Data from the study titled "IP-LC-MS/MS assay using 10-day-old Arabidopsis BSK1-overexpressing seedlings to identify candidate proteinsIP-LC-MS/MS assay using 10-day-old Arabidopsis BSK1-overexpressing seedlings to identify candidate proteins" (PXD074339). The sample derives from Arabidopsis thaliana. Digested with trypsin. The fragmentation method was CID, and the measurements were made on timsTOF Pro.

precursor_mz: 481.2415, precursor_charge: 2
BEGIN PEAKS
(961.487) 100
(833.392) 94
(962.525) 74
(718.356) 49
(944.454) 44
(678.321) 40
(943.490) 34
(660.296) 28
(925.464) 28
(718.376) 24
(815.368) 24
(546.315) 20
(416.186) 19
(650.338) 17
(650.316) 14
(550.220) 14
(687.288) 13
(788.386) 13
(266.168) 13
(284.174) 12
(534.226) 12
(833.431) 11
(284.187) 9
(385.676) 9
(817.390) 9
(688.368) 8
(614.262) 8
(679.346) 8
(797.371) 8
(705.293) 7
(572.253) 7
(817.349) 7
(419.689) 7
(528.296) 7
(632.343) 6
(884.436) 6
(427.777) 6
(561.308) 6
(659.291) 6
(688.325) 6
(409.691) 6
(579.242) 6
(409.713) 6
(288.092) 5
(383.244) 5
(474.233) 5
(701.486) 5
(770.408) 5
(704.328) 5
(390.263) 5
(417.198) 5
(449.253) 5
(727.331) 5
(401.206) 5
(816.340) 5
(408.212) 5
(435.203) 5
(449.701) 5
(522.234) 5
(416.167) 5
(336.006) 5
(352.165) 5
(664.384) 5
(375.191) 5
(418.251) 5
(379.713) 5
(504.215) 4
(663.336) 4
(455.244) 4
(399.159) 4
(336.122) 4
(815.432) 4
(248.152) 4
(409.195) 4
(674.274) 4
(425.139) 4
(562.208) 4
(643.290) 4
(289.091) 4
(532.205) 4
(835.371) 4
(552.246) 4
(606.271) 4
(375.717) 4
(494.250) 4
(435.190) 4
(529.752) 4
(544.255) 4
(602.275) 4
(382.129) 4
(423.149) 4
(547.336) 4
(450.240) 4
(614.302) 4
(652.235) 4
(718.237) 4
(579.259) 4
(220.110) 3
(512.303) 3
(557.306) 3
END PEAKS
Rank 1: KDGDYVHK, 99%
Elemental formula: C42H64N12O14; Monoisotopic mass: 960.4665 Da; Cleavages seen: 6 of 7; Precursor neutral mass: 960.468 Da; Order taken from the database: G3-D4
Fragment matches: y(2) at 284.174 | internal GDY at 336.122 | y(3) at 383.244 | b(4)-NH3 at 399.159 | b(4) at 416.186 | y(7)++ at 417.198 | internal GDYV at 435.190 | y(4)-H2O at 528.296 | y(4) at 546.315 | b(5)-NH3 at 562.208 | b(5) at 579.242 | a(6) at 650.316 | b(6)-H2O at 660.296 | b(6) at 678.321 | y(6) at 718.356 | b(7)-H2O at 797.371 | b(7) at 815.368 | y(7)-NH3 at 816.340 | y(7) at 833.392 | prec at 961.487